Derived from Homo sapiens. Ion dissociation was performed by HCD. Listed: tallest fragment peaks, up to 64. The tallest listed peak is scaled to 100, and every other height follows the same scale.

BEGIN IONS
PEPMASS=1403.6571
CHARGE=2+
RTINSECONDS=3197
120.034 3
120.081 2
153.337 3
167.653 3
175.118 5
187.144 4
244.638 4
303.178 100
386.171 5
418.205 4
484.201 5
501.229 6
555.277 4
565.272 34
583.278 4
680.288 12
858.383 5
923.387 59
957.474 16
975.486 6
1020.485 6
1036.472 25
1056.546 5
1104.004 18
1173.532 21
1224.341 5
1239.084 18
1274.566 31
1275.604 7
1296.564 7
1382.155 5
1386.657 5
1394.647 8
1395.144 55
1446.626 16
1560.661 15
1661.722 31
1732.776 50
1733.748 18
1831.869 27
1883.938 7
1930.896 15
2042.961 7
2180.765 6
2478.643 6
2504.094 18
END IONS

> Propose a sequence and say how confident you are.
{"TIDNGVFEVVATNGDTHLGGEDFDQR": 0.99}

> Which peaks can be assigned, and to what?
120.081,immonium F
175.118,y1
187.144,a2
303.178,y2
418.205,y3
484.201,b5-NH3
501.229,b5
565.272,y4
583.278,b6-NH3
680.288,y5
858.383,b8-H2O
923.387,y8
957.474,b9-H2O
975.486,b9
1036.472,y9
1056.546,b10-H2O
1104.004,y20++
1173.532,y10
1239.084,y23++
1274.566,y11
1296.564,y24++
1394.647,p-H2O++
1395.144,p-NH3++
1446.626,y13
1560.661,y14
1661.722,y15
1732.776,y16
1883.938,b18
1930.896,y18
2504.094,b24

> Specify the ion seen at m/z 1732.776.
m/z 1732.776 represents y16, namely the last 16 residues (ATNGDTHLGGEDFDQR), charge 1+.

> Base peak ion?
The identity of the m/z 303.178 peak is y2: the last 2 residues (QR), charge 1+.